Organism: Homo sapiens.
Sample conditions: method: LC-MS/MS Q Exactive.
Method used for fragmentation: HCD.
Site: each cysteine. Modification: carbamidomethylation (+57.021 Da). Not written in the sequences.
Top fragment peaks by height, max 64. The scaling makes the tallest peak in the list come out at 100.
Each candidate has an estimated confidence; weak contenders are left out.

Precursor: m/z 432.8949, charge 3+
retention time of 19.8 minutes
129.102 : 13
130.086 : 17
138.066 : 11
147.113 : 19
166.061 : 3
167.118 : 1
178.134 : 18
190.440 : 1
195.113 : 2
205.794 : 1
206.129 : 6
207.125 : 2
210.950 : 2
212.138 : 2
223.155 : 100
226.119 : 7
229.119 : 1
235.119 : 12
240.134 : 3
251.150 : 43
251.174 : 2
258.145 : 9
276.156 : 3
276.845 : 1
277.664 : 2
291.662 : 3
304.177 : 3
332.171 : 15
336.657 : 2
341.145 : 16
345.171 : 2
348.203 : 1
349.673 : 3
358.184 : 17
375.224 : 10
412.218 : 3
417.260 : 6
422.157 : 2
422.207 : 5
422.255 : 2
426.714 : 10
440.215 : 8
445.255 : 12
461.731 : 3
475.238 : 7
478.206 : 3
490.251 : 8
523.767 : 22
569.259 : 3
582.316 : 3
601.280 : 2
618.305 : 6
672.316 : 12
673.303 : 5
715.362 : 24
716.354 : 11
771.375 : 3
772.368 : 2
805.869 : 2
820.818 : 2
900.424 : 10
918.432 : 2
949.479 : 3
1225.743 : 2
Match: HIPPHPQDVEK
Confidence in the match: 99%
Chemical formula: C58H89N17O17
Theoretical neutral mass: 1295.6622 Da
Cleavages seen: 9 of 10
Protein match: Protein adenylyltransferase FICD (FICD, Q9BVA6)
Location: 319-329
Protein's organism: Homo sapiens
Precursor neutral mass: 1295.663 Da
Order taken from the database: H1-I2
Fragment assignments:
129.102 : 13 [y1-18]
130.086 : 17 [y1-17]
138.066 : 11 [n/a]
147.113 : 19 [y1]
166.061 : 3 [n/a]
167.118 : 1 [int. PP-28]
178.134 : 18 [n/a]
190.440 : 1 [n/a]
195.113 : 2 [int. PP]
205.794 : 1 [n/a]
206.129 : 6 [n/a]
207.125 : 2 [int. PH-28]
210.950 : 2 [n/a]
212.138 : 2 [n/a]
223.155 : 100 [a2]
226.119 : 7 [int. PQ]
229.119 : 1 [int. VE]
235.119 : 12 [int. PH]
240.134 : 3 [n/a]
251.150 : 43 [b2]
251.174 : 2 [n/a]
258.145 : 9 [y2-18]
276.156 : 3 [y2]
276.845 : 1 [n/a]
277.664 : 2 [n/a]
291.662 : 3 [b5^2]
304.177 : 3 [n/a]
332.171 : 15 [int. PPH]
336.657 : 2 [n/a]
341.145 : 16 [int. PQD]
345.171 : 2 [n/a]
348.203 : 1 [b3]
349.673 : 3 [y6-17^2]
358.184 : 17 [y6^2]
375.224 : 10 [y3]
412.218 : 3 [n/a]
417.260 : 6 [a4]
422.157 : 2 [n/a]
422.207 : 5 [n/a]
422.255 : 2 [n/a]
426.714 : 10 [y7^2]
440.215 : 8 [int. PQDV]
445.255 : 12 [b4]
461.731 : 3 [b8^2]
475.238 : 7 [y8^2]
478.206 : 3 [int. HPQD]
490.251 : 8 [y4]
523.767 : 22 [y9^2]
569.259 : 3 [int. PQDVE]
582.316 : 3 [b5]
601.280 : 2 [y5-17]
618.305 : 6 [y5]
672.316 : 12 [n/a]
673.303 : 5 [n/a]
715.362 : 24 [y6]
716.354 : 11 [n/a]
771.375 : 3 [n/a]
772.368 : 2 [n/a]
805.869 : 2 [n/a]
820.818 : 2 [n/a]
900.424 : 10 [n/a]
918.432 : 2 [n/a]
949.479 : 3 [y8]
1225.743 : 2 [n/a]